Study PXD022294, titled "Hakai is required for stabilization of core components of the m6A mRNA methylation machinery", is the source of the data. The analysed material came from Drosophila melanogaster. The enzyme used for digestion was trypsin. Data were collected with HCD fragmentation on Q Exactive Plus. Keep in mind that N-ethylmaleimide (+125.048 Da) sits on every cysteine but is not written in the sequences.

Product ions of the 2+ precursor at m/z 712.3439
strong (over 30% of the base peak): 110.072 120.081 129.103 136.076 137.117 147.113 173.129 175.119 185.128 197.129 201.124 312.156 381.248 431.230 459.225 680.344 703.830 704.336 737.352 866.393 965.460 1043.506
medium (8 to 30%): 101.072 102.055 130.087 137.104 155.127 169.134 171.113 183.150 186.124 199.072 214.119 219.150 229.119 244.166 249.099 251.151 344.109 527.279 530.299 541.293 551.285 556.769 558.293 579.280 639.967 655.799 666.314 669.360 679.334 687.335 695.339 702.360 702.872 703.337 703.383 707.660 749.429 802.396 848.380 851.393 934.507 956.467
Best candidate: (+26.02)-LGDFVEADM(+15.99)EKK (65%)
Observed mass: 1422.673 Da
Identified fragments: y1 147.113, y4 551.285, y5 666.314, y6 737.352, y7 866.393, y8 965.460, y9++ 556.769, b2 197.129, b3 312.156, b4 459.225, b5 558.293, b6 687.335, y1-H2O 129.103, y1-NH3 130.087, y7-CH4SO 802.396, y7-H2O 848.380, a2 169.134, a4 431.230, a5 530.299, p-CH4SO++ 680.344, p-H2O++ 703.337, p-NH3++ 703.830, imm. E 102.055, imm. F 120.081, p-NH3++ 13C 704.336